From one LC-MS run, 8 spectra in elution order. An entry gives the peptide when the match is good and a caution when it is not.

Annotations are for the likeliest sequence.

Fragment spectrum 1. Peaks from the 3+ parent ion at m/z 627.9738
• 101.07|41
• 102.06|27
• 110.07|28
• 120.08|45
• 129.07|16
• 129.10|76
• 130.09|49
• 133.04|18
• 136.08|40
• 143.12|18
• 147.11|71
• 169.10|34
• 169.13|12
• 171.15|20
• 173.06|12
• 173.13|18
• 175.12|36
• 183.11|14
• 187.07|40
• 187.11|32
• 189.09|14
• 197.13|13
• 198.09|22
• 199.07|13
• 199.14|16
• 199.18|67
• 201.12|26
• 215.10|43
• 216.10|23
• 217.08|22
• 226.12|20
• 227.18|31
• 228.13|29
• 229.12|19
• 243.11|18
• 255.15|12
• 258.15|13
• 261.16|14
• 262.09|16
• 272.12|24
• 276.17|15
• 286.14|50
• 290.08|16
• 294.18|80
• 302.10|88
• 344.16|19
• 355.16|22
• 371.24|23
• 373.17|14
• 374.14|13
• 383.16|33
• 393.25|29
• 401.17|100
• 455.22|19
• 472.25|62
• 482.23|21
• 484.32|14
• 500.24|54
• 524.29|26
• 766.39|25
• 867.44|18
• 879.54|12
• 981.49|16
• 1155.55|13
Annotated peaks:
101.07 → immonium Q
102.06 → immonium E
120.08 → immonium F
129.10 → y1-H2O
130.09 → y1-NH3
147.11 → y1
187.11 → a2
197.13 → y3^2
215.10 → b2
272.12 → b3
276.17 → y2-H2O
286.14 → int GEV
294.18 → y2
302.10 → int N[Deamidated]GE
344.16 → int TNQ
373.17 → a4
383.16 → b4-H2O
393.25 → y3
401.17 → b4
482.23 → b5-H2O
500.24 → b5
524.29 → y4
766.39 → y6
867.44 → y7
981.49 → y8
1155.55 → y10
Best hit: VN[Deamidated]GEVVQSSNTNQMVFK
Match confidence: 99%
Calculated monoisotopic mass: 1880.8938 Da

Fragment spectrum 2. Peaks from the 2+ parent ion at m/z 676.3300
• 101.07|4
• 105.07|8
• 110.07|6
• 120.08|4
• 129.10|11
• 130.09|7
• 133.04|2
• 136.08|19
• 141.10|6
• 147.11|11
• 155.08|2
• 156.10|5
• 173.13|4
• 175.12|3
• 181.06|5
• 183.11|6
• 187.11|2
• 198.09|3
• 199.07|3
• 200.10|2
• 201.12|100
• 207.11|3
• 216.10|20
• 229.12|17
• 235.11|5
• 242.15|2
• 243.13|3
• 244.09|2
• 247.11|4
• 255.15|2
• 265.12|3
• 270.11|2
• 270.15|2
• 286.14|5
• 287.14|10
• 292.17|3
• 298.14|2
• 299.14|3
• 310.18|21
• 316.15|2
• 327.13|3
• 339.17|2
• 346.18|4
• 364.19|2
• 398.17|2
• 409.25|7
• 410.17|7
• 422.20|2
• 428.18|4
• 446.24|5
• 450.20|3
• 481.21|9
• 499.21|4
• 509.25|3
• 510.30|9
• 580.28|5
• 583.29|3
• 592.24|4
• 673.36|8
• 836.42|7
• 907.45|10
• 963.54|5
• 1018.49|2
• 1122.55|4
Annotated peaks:
101.07 → immonium Q
129.10 → y1-H2O
130.09 → y1-NH3
136.08 → immonium Y
147.11 → y1
198.09 → int SQ-H2O
200.10 → int QA
201.12 → a2
207.11 → int AY-CO
216.10 → int SQ
229.12 → b2
235.11 → int AY
247.11 → int YT-H2O
265.12 → int YT
287.14 → int SQA
292.17 → y2-H2O
298.14 → b3-H2O
299.14 → int YY-CO
310.18 → y2
316.15 → b3
327.13 → int YY
398.17 → int AYY
409.25 → y3
410.17 → int YYT-H2O
428.18 → int YYT
450.20 → int SQAY
510.30 → y4
673.36 → y5
836.42 → y6
907.45 → y7
1018.49 → y8-NH3
1122.55 → y9
Best hit: DISQAYYTVYK at M+1
Match confidence: 90%
Calculated monoisotopic mass: 1349.6503 Da

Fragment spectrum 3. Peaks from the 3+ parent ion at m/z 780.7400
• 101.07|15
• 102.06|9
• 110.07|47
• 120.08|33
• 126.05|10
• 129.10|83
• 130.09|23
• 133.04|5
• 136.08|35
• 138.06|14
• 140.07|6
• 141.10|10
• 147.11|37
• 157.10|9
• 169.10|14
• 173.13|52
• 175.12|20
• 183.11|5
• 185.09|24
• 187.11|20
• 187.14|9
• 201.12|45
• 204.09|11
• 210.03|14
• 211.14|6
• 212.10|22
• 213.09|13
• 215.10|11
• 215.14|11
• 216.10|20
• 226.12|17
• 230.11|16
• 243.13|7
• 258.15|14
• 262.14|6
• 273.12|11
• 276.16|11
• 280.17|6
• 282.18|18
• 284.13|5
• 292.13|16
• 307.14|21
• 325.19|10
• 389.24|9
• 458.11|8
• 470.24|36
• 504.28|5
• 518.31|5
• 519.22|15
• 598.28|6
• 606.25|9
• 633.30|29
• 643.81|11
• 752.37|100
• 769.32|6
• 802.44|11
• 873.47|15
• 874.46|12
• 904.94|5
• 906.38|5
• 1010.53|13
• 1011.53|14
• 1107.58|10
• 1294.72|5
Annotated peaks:
101.07 → a1
110.07 → immonium H
129.10 → y1-H2O
130.09 → y1-NH3
133.04 → immonium C(cam)
147.11 → y1
187.11 → y3-NH3^2
212.10 → b2-H2O
213.09 → b2-NH3
230.11 → b2
262.14 → y2
273.12 → int SNA
325.19 → b3-H2O
504.28 → y4
598.28 → b6-NH3
874.46 → y8
1011.53 → y9
1107.58 → y10-NH3
1294.72 → y12
Best hit: QTISNAC[Carbamidomethyl]GTIGLIHAIAN[Deamidated]NKDK
Match confidence: 60%
Alternative assignments: QTISN[Deamidated]AC[Carbamidomethyl]GTIGLIHAIANNKDK - 15%; QTISNAC[Carbamidomethyl]GTIGLIHAIANNKDK at M+1 - 5%; QTISNAC[Carbamidomethyl]GTIGLIHAIANN[Deamidated]KDK - 5%

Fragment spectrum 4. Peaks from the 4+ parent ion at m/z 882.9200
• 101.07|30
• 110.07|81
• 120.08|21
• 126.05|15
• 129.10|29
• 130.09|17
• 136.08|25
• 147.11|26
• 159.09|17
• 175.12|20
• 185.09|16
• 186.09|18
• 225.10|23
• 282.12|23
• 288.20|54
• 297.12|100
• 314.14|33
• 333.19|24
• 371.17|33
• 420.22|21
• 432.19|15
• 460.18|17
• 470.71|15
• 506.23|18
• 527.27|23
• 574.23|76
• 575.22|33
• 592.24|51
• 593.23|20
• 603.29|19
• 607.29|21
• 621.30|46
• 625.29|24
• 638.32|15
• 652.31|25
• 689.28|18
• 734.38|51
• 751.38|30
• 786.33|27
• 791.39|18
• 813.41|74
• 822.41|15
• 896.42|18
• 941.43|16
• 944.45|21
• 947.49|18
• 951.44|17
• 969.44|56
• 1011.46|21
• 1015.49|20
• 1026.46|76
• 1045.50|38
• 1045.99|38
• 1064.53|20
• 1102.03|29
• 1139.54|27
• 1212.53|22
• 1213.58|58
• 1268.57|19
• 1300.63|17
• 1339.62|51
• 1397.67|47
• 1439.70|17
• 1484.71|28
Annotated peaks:
101.07 → a1
110.07 → immonium H
129.10 → y1-H2O
130.09 → y1-NH3
136.08 → immonium Y
147.11 → y1
159.09 → immonium W
186.09 → b2
297.12 → b3-NH3
314.14 → b3
333.19 → y2
420.22 → int PPPGA
460.18 → b4-NH3
527.27 → y4
574.23 → b5-H2O
592.24 → b5
786.33 → b7
951.44 → y18-H2O^2
969.44 → y8
1011.46 → b10
1026.46 → y9
1045.50 → y20^2
1045.99 → b21^2
1102.03 → y21^2
1139.54 → y10
1268.57 → y11
1339.62 → y12
Best hit: QGQYDPPPGASN[Deamidated]ILGLEASGHVAELGPGC[Carbamidomethyl]QGHWK
Match confidence: 90%
Alternative assignments: QGQYDPPPGASNILGLEASGHVAELGPGC[Carbamidomethyl]QGHWK at M+1 - 10%
Calculated monoisotopic mass: 3527.6528 Da

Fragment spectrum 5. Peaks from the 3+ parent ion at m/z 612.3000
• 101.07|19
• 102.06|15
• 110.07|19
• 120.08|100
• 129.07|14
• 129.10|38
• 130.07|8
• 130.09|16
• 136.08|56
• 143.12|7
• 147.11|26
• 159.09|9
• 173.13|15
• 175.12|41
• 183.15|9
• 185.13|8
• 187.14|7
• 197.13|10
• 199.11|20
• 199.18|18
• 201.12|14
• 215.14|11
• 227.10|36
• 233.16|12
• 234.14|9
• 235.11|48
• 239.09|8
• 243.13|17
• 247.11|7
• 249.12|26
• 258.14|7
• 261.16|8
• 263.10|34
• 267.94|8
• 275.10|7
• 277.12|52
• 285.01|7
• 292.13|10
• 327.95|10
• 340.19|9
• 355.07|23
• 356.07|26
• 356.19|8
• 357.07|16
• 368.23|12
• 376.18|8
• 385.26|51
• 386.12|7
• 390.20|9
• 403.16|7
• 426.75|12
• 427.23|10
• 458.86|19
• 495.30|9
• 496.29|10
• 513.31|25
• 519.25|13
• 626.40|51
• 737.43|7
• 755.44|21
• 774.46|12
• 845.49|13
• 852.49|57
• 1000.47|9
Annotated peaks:
101.07 → immonium Q
102.06 → immonium E
120.08 → immonium F
136.08 → immonium Y
175.12 → y1
199.11 → int PE-CO
215.14 → int EI-CO
227.10 → int PE
243.13 → int EI
249.12 → a2
277.12 → b2
340.19 → int PEL
368.23 → y3-NH3
385.26 → y3
390.20 → b3
426.75 → y7^2
495.30 → y4-H2O
496.29 → y4-NH3
513.31 → y4
519.25 → b4
626.40 → y5
737.43 → y6-H2O
755.44 → y6
852.49 → y7
Best hit: FEIEYQ[Deamidated]GDPELQPIR
Match confidence: 98%
Calculated monoisotopic mass: 1833.8785 Da

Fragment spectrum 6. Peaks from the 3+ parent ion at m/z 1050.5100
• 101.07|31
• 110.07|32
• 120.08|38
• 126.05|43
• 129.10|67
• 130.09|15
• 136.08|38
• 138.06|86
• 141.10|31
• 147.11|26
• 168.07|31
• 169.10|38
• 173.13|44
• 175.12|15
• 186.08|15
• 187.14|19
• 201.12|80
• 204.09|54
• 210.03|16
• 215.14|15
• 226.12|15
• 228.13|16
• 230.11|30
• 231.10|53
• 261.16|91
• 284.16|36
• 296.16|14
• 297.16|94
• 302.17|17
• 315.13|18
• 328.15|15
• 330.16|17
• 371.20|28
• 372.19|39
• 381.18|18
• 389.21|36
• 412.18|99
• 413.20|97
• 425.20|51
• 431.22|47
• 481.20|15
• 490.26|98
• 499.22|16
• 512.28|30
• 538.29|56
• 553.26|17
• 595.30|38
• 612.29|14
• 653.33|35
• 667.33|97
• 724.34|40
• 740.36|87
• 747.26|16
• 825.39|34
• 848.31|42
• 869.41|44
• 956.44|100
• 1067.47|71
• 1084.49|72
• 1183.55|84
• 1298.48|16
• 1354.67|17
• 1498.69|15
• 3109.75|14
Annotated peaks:
101.07 → immonium Q
129.10 → y1-H2O
130.09 → y1-NH3
136.08 → immonium Y
141.10 → int PA-CO
147.11 → y1
169.10 → int PA
173.13 → a2
187.14 → int LT-CO
201.12 → b2
215.14 → int LT
228.13 → int VQ
230.11 → int TQ
231.10 → int TE
261.16 → y2
284.16 → b3-H2O
296.16 → int PPT
297.16 → int PAQ
302.17 → b3
315.13 → int AQD
328.15 → int PTE
330.16 → int TEV
371.20 → y3-H2O
372.19 → y3-NH3
389.21 → y3
412.18 → int PAQD
413.20 → b4-H2O
425.20 → int PPTE
431.22 → b4
490.26 → y4
499.22 → int PAQDS
512.28 → b5-H2O
538.29 → int PPTEL
653.33 → y5
667.33 → int PPTELE
740.36 → y6
869.41 → y7
956.44 → y8
1067.47 → y9-NH3
1084.49 → y9
1183.55 → y10
1354.67 → b13
1498.69 → y13
Best hit: SLTEVTGPPTELEPAQDSLVQSESYTQNK at M+1
Match confidence: 85%
Calculated monoisotopic mass: 3147.5095 Da

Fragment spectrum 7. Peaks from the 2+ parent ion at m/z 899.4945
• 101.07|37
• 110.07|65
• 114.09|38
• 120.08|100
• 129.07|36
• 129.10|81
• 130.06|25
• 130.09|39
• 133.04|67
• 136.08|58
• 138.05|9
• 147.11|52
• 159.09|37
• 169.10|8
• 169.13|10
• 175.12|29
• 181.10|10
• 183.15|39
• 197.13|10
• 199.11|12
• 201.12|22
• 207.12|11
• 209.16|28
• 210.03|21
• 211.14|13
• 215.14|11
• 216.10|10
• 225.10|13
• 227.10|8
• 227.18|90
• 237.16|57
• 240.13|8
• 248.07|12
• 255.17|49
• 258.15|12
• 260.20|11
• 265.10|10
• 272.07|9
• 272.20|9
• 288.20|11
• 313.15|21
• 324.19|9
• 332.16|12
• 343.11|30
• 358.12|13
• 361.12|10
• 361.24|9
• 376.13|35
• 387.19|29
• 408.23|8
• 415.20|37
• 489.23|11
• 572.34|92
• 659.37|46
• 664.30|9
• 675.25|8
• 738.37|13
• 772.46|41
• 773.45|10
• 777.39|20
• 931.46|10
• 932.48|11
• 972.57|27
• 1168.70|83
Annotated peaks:
101.07 → immonium Q
114.09 → a1
129.10 → y1-H2O
130.09 → y1-NH3
133.04 → immonium C(cam)
147.11 → y1
227.18 → a2
237.16 → b2-H2O
255.17 → b2
260.20 → y2
313.15 → int SQP
358.12 → int C[Carbamidomethyl]SQ-H2O
361.24 → y3
376.13 → int C[Carbamidomethyl]SQ
415.20 → b3
572.34 → y5
659.37 → y6
772.46 → y7
972.57 → y9
1168.70 → y11
Best hit: [Acetyl]-VLC[Carbamidomethyl]SQPVSILSPNTLK
Match confidence: 99%
Calculated monoisotopic mass: 1796.9706 Da

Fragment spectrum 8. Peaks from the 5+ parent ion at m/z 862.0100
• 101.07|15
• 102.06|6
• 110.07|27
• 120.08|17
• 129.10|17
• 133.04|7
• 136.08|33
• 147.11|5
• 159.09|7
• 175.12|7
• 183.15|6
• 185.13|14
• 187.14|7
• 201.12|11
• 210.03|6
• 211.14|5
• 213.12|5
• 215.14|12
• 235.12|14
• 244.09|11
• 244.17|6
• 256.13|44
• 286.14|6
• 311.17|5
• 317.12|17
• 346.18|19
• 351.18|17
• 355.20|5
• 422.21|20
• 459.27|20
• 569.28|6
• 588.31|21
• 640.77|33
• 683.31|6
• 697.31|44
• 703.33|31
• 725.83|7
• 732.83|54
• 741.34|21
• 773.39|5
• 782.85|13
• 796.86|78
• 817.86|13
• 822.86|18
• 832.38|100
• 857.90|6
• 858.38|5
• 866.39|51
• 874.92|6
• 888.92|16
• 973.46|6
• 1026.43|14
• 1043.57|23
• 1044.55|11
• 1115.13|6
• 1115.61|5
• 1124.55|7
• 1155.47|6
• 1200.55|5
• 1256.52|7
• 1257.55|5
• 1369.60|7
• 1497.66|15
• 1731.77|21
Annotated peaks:
101.07 → immonium Q
102.06 → immonium E
110.07 → immonium H
120.08 → immonium F
133.04 → immonium C(cam)
136.08 → immonium Y
175.12 → y1
183.15 → int LP-CO
185.13 → int LA
187.14 → int IT-CO
211.14 → int LP
215.14 → int IT
235.12 → int PH
244.09 → int DGA
286.14 → y5-NH3^2
346.18 → y3
351.18 → b4
422.21 → b5
459.27 → y4
569.28 → b6
588.31 → y5
640.77 → b12^2
697.31 → b13^2
703.33 → y6
732.83 → b14^2
796.86 → b15^2
817.86 → y14^2
832.38 → b16^2
866.39 → y7
888.92 → b17^2
973.46 → y17^2
1026.43 → y8
1155.47 → y9
1256.52 → y10
1369.60 → y11
1497.66 → y13
1731.77 → y15
Best hit: AAAHAFESNDHELAQAIIDGANITLPHGALTEC[Carbamidomethyl]YDELGNR at M+1
Match confidence: 70%
Alternative assignments: AAAHAFESNDHELAQAIIDGAN[Deamidated]ITLPHGALTEC[Carbamidomethyl]YDELGNR - 20%

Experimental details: The sample material stems from Homo sapiens. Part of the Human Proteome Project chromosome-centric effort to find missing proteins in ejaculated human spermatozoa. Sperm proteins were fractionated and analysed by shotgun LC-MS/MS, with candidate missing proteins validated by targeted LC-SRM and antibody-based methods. Recorded for this sample: material: ejaculated spermatozoa. Enzyme used for proteolysis: trypsin. Fragmented by HCD.